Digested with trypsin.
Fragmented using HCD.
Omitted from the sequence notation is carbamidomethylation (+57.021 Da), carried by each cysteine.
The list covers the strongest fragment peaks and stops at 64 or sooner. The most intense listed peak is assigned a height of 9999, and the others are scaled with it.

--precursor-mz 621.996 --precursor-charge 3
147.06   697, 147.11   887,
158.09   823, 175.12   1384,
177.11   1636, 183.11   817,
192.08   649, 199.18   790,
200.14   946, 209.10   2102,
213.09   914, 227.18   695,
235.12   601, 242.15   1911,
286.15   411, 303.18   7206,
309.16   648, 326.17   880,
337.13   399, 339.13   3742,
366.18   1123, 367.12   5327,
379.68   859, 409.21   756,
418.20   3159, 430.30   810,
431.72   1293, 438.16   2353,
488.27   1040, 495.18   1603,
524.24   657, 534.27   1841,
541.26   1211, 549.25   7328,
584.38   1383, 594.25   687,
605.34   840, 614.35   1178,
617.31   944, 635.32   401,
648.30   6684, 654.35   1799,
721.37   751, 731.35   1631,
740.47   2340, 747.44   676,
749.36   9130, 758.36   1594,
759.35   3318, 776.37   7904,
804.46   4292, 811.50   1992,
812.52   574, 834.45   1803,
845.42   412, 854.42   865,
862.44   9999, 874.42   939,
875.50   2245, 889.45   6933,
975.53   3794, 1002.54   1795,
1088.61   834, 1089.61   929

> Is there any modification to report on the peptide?
No, there is none to report.

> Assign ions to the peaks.
158.09 = y1-NH3; 175.12 = y1; 199.18 = int. IL-CO; 209.10 = b2; 213.09 = int. PD; 227.18 = int. IL; 235.12 = int. HP; 242.15 = int. LQ; 286.15 = y3-NH3; 303.18 = y3; 309.16 = b6-H2O^2+; 326.17 = int. PDI; 366.18 = b7-H2O^2+; 379.68 = y7-H2O^2+; 418.20 = y4; 431.72 = b8^2+; 488.27 = b9^2+; 534.27 = b5; 541.26 = int. PDITN; 549.25 = y5; 617.31 = b6-H2O; 654.35 = int. PDITNI; 731.35 = b7-H2O; 749.36 = b7; 758.36 = y7-H2O; 759.35 = y7-NH3; 776.37 = y7; 834.45 = a8; 862.44 = b8; 889.45 = y8; 975.53 = b9; 1002.54 = y9; 1088.61 = b10; 1089.61 = b10 M+1

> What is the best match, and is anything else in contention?
1) AHPDITNILLQVMDAGR	confident

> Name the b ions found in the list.
b2, b5, b7, b8, b9 and b10.

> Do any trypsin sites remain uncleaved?
No, none.

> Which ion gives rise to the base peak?
m/z 862.44, ion b8, the first 8 residues (AHPDITNI), charge 1+.

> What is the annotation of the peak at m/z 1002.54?
m/z 1002.54 is identified as y9, representing the last 9 residues (LLQVMDAGR), charge 1+.